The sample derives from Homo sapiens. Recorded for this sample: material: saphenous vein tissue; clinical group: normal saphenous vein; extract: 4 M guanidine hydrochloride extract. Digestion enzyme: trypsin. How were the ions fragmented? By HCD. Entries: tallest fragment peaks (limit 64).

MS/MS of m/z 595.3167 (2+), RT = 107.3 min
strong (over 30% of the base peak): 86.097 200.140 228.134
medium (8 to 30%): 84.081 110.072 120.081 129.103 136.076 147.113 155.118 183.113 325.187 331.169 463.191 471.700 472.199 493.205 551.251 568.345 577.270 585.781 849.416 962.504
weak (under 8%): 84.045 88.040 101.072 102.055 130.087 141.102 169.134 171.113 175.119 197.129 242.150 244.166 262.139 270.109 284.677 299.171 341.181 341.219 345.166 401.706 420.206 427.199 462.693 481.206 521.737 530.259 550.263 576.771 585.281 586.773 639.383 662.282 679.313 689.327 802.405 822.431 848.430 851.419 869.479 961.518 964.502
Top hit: NIIGLQMGTN(deam)K
Chance of being right: 0.99
Chemical formula: C50H88N14O17S
Calculated monoisotopic mass: 1188.6173 Da
Precursor mass error: +1.3 ppm
Backbone bonds with an ion: 7 of 10
Organism: Homo sapiens
Stretches of unproven order: N1-I2, G4-L5, G8-T9
Peaks accounted for: 200.140 is a2; 86.097 is immonium L/I; 228.134 is b2; 84.081 is immonium K-NH3; 129.103 is y1-H2O; 962.504 is y9; 849.416 is y8; 147.113 is y1; 551.251 is y5; 84.045 is immonium Q-NH3; 130.087 is y1-NH3; 420.206 is y4; 639.383 is b6; 101.072 is immonium Q; 171.113 is internal IG; 341.219 is b3; 262.139 is y2; 299.171 is internal GLQ; 662.282 is y6-NH3; 679.313 is y6; 242.150 is internal LQ